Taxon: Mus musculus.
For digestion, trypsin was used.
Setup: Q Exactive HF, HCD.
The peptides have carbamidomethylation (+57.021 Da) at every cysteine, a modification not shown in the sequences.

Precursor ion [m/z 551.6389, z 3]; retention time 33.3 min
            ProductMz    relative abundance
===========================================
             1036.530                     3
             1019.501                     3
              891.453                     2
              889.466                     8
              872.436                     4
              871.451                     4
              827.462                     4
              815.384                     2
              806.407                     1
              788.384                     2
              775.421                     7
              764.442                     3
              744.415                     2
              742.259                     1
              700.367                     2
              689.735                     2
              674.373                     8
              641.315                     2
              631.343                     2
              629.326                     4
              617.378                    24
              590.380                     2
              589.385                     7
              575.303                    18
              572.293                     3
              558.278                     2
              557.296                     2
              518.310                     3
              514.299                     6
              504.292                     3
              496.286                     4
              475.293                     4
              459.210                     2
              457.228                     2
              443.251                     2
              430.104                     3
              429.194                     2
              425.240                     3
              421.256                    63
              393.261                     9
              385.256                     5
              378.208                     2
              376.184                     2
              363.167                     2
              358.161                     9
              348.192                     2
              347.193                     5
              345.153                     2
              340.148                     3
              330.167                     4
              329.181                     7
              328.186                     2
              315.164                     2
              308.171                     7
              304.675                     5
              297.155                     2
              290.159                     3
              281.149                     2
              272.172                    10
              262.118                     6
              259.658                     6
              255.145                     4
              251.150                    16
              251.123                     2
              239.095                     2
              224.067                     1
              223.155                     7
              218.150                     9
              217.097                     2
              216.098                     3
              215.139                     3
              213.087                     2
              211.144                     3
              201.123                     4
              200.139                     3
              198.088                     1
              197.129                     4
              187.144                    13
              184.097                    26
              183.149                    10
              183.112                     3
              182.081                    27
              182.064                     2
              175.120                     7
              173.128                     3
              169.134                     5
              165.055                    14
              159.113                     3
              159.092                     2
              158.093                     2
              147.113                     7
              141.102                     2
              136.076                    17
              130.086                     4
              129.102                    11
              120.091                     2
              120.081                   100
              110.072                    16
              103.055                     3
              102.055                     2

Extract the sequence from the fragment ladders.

The neutral mass is 1651.895 Da for the 3+ precursor at m/z 551.6389.

Reading the y ions from the C-terminus, with water plus a proton (19.018) as the start:
y1 147.113: +128.095 = K
y2 218.150: +71.037 = A
y3 347.193: +129.043 = E
y? 575.303: +228.110 = perhaps D + L/I, or E + V, or M + P (order unknown)
y? 674.373: +99.070 = V
y? 775.421: +101.048 = T
y? 889.466: +114.045 = N
y? 1036.530: +147.064 = F
Delta (MH+ - last y): 616.37 = a gap that this step does not resolve

b series (read from the N-terminus; start 1.007, a proton):
b2 251.150: +250.143 = perhaps H + L/I (order unknown)
b3 308.171: +57.021 = G
b4 421.256: +113.085 = L/I
b5 518.310: +97.054 = P
b6 617.378: +99.068 = V
b7 764.442: +147.064 = F

So far the sequence reads <gap 250.143>GLPVFNTV<gap 228.110>EAK, with masses in place of the unread parts. I and L are not distinguished.

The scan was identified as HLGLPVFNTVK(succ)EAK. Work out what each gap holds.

- HL: calculated 250.143, observed 250.143
- K(succ): calculated 228.111, observed 228.110
Calculated mass 1651.893 Da; observed 1651.895 Da.

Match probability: 99%
Matched peaks: Imm-F at 120.081, b4 at 421.256, b6 at 617.378, y4 at 575.303, b2 at 251.150, Imm-H at 110.072, y1-18 at 129.102, internal-LP-28 at 183.149, y2 at 218.150, internal-K(succ)E at 358.161, a4 at 393.261, y7 at 889.466, y5 at 674.373, y1 at 147.113, b3 at 308.171, a2 at 223.155, y3-18 at 329.181, y6 at 775.421, a6 at 589.385, b5(2+) at 259.658, internal-FN at 262.118, internal-PV-28 at 169.134, y3 at 347.193, y2-17 at 201.123, y1-17 at 130.086, y3-17 at 330.167, y7-17 at 872.436, y7-18 at 871.451, internal-PV at 197.129, b7 at 764.442, b3-18 at 290.159, y8-17 at 1019.501, internal-K(succ)E-18 at 340.148, internal-LP at 211.144, b5 at 518.310, internal-NT at 216.098, y8 at 1036.530, y2-18 at 200.139, internal-VK(succ) at 328.186, internal-FNT at 363.167, internal-VK(succ)E at 457.228, Imm-E at 102.055, internal-FNT-18 at 345.153, internal-NTV at 315.164, y4-17 at 558.278, y4-18 at 557.296, internal-NTV-18 at 297.155, internal-NT-18 at 198.088